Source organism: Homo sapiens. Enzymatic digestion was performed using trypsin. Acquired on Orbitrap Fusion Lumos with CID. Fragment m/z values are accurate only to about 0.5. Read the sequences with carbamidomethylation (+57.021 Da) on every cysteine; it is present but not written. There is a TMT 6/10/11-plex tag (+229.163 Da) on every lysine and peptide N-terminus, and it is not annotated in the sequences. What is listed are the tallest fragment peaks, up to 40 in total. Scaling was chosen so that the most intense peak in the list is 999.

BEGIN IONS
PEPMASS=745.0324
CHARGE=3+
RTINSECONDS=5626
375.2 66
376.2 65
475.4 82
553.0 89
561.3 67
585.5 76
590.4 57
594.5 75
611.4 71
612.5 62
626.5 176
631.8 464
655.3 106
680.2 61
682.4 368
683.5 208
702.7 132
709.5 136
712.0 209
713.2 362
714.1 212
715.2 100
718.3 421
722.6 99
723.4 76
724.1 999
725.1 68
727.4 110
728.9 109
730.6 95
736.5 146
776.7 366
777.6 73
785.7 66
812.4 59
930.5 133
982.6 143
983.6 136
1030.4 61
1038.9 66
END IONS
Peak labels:
y3 +SLR	375.2
y5 +PI	585.5
y6 +P	682.4
y9 +GNE	982.6
b3 +MIH	611.4
b7²⁺	553.0
b8²⁺ +M[Oxidation]	626.5
b9²⁺ +G	655.3
b10²⁺ +N	712.0
b11²⁺ +E	776.7
y12²⁺ or b10-H2O²⁺	702.7
y6 iso1	683.5
Top hit: MIHMSM[Oxidation]QM[Oxidation]GNEPPISLR (confidence 65%); MIHM[Oxidation]SMQM[Oxidation]GNEPPISLR (confidence 15%); MIHM[Oxidation]SM[Oxidation]QMGNEPPISLR (confidence 5%); M[Oxidation]IHMSMQM[Oxidation]GNEPPISLR (confidence 5%)
From protein: Nuclear pore complex protein Nup205 (NUP205, Q92621); Precursor neutral mass: 2232.075 Da